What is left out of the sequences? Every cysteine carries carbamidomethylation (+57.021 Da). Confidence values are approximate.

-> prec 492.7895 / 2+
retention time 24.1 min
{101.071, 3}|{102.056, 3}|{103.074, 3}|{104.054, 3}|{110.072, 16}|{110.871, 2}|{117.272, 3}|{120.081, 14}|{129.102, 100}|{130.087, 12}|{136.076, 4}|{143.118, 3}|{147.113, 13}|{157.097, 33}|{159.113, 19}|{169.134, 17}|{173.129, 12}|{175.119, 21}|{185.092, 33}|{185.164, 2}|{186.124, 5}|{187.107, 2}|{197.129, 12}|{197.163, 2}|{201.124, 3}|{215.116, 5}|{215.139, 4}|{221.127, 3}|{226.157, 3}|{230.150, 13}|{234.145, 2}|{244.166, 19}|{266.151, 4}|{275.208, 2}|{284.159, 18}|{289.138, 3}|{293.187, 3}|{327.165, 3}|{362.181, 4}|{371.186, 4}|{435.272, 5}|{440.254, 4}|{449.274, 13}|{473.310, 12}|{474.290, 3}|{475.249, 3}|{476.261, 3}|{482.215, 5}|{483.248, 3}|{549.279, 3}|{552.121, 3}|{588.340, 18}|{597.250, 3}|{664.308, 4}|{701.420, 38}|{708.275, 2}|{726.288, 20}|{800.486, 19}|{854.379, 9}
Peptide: SPVLDTKPK
ID confidence: almost certain, 99%
Mods: none
Elemental formula: C44H77N11O14
Calculated monoisotopic mass: 983.5651 Da
Error: -0.7 ppm
Matched intensity: 56%
Bonds covered: 7 of 8
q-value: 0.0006
From protein: Chloride channel CLIC-like protein 1 (CLCC1, Q96S66)
Protein's organism: Homo sapiens
Observed mass: 983.564 Da
Peak annotations:
m/z 147.113: y1
m/z 244.166: y2
m/z 473.310: y4
m/z 588.340: y5
m/z 701.420: y6
m/z 800.486: y7
m/z 449.274: y8 2+
m/z 185.092: b2
m/z 284.159: b3
m/z 129.102: y1-H2O
m/z 130.087: y1-NH3
m/z 226.157: y2-H2O
m/z 266.151: b3-H2O
m/z 157.097: a2

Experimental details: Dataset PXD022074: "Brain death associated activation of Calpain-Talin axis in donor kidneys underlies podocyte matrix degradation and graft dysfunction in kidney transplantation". The sample was taken from Homo sapiens. Sample details: run type: fraction series; material: kidney cortex biopsy, pooled; fraction: gel slice 12. The proteins underwent trypsin digestion. Spectra from Q Exactive HF.